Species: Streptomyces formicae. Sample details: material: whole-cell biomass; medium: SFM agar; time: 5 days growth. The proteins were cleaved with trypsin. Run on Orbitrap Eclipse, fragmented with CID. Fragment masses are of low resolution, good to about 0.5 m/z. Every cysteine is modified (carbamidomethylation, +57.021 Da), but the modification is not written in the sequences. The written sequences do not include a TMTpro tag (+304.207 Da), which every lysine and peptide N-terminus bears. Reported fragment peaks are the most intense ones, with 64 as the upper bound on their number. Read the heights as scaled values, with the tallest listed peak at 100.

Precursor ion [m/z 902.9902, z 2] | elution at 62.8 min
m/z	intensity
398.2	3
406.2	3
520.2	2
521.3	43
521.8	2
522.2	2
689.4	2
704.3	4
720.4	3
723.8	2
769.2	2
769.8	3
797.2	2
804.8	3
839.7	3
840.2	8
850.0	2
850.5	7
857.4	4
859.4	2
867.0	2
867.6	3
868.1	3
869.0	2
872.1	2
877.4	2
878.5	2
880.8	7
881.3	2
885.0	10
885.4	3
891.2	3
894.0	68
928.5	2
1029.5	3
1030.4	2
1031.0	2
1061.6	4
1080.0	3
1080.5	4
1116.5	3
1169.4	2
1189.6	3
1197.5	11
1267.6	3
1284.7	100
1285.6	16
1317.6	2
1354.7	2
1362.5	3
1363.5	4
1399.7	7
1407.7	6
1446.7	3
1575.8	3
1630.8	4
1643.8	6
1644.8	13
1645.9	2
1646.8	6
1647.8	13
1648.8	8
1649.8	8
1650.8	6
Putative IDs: {"TDPASTALQQEIAR": "99%"}
Mods: only the fixed ones
Molecular formula: C70[13C]7H130N20[15N]2O27
Theoretical neutral mass: 1803.9651 Da
Error: +0.4 ppm
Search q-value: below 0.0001
Taxon: Streptomyces formicae
Order taken from the database: P3-A4, I12-A13
Ions assigned: y7 at 857.4, y8 at 928.5, y9 at 1029.5, y10 at 1116.5, y12 at 1284.7, y13 at 1399.7, b1 at 406.2, b2 at 521.3, b4 at 689.4, b6 at 877.4, b8 at 1061.6, b9 at 1189.6, b10 at 1317.6, b11 at 1446.7, b13 at 1630.8, y12-NH3 at 1267.6, b6-H2O at 859.4, parent-H2O(2+) at 894.0, y9 13C at 1030.4, y12 13C at 1285.6